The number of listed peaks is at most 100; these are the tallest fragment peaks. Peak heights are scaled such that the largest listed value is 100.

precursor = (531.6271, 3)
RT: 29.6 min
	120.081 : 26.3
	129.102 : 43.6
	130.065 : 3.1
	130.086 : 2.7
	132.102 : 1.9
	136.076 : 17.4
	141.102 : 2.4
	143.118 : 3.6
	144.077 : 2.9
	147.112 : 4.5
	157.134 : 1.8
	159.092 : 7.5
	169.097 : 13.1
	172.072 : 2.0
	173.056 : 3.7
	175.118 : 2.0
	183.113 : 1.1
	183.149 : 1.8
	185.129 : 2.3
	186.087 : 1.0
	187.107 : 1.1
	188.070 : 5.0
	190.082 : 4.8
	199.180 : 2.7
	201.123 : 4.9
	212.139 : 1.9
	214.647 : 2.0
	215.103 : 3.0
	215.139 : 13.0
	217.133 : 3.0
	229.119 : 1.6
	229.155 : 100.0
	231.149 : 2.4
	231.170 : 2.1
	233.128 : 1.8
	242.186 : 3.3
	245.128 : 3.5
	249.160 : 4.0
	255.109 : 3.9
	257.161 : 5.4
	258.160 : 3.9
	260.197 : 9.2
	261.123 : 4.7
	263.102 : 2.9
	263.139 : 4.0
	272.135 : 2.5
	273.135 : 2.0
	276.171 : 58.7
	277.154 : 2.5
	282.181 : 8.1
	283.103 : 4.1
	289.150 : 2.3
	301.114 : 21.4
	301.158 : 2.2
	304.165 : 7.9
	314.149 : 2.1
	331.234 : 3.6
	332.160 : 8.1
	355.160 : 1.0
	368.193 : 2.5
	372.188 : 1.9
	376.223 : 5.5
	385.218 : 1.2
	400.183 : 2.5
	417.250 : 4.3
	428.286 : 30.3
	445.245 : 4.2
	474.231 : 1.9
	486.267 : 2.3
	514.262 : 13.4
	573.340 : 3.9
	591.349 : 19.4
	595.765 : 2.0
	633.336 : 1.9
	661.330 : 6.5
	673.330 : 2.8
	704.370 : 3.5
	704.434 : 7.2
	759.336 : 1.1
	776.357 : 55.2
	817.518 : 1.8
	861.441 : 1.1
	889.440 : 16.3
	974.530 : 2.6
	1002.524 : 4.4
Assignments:
mz,ion
776.357,b6
129.102,y1-H2O
428.286,y4
120.081,immonium F
591.349,y5
136.076,immonium Y
889.440,b7
514.262,b4
260.197,y2
332.160,int(YPA)
282.181,int(PAI)
704.434,y6
661.330,b5
147.112,y1
1002.524,b8
445.245,int(LYPA)
255.109,b2-NH3
331.234,y3
242.186,y2-H2O
130.086,y1-NH3
974.530,a8
272.135,b2
368.193,b3-NH3
486.267,a4
214.647,y4 2+
633.336,a5
817.518,y7
385.218,b3
759.336,b6-NH3
861.441,a7
First choice: DRLEFDLLYPAIK
Probability: 0.99
Other candidates: none found
Modifications: none | Elemental formula: C75H117N17O21 | Theoretical neutral mass: 1591.8610 Da | Explained intensity: 46% | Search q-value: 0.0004 | Observed mass: 1591.859 Da | Specificity: one end was not made by the enzyme | Stretches of unproven order: D1-R2

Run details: Origin (species): Homo sapiens. Recorded for this sample: material: sputum. Proteins were subjected to digestion with trypsin. The peptides were measured on Q Exactive HF.